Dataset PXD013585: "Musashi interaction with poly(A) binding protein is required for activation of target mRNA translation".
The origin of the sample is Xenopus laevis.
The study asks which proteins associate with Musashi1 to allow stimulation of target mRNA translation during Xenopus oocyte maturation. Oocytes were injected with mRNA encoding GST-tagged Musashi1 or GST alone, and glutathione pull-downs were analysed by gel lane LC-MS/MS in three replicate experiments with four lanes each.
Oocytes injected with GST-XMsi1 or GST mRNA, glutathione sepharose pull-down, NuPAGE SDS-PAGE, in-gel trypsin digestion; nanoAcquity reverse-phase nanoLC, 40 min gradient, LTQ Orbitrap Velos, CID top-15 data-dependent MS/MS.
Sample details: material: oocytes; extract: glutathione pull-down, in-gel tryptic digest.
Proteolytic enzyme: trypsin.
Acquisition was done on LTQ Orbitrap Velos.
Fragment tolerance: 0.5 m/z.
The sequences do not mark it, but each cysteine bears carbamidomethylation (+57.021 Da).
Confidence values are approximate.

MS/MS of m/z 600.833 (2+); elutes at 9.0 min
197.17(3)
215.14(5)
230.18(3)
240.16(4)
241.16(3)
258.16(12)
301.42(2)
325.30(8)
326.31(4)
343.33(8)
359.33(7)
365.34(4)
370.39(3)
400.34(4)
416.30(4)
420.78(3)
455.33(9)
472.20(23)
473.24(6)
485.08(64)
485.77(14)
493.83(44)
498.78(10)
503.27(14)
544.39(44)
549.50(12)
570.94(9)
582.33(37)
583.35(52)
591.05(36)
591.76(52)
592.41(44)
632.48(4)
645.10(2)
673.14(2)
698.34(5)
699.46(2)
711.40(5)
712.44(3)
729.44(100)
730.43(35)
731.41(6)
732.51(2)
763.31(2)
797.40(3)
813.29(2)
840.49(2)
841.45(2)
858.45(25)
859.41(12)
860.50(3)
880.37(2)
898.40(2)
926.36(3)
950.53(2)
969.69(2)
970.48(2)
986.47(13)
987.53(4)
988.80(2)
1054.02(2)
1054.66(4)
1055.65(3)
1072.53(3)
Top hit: LTQEPESLRK (confident, 99%)
Mods: none; Chemical formula: C51H89N15O18; Theoretical neutral mass: 1199.6510 Da; Intensity explained: 54%; Neutral mass: 1199.651 Da
Peaks accounted for:
197.17(3) <b2-H2O>
215.14(5) <b2>
230.18(3) <?>
240.16(4) <?>
241.16(3) <?>
258.16(12) <?>
301.42(2) <?>
325.30(8) <b3-H2O>
326.31(4) <?>
343.33(8) <?>
359.33(7) <?>
365.34(4) <y6²⁺>
370.39(3) <?>
400.34(4) <?>
416.30(4) <y3>
420.78(3) <?>
455.33(9) <b4-NH3>
472.20(23) <b4>
473.24(6) <b4 M+1>
485.08(64) <?>
485.77(14) <?>
493.83(44) <y8²⁺>
498.78(10) <?>
503.27(14) <y4>
544.39(44) <y9²⁺>
549.50(12) <?>
570.94(9) <?>
582.33(37) <?>
583.35(52) <?>
591.05(36) <?>
591.76(52) <p-H2O²⁺>
592.41(44) <?>
632.48(4) <y5>
645.10(2) <?>
673.14(2) <?>
698.34(5) <b6>
699.46(2) <b6 M+1>
711.40(5) <y6-H2O>
712.44(3) <?>
729.44(100) <y6>
730.43(35) <y6 M+1>
731.41(6) <?>
732.51(2) <?>
763.31(2) <?>
797.40(3) <?>
813.29(2) <?>
840.49(2) <y7-H2O>
841.45(2) <?>
858.45(25) <y7>
859.41(12) <y7 M+1>
860.50(3) <?>
880.37(2) <b8-H2O>
898.40(2) <b8>
926.36(3) <?>
950.53(2) <?>
969.69(2) <?>
970.48(2) <?>
986.47(13) <y8>
987.53(4) <y8 M+1>
988.80(2) <?>
1054.02(2) <?>
1054.66(4) <b9>
1055.65(3) <b9 M+1>
1072.53(3) <?>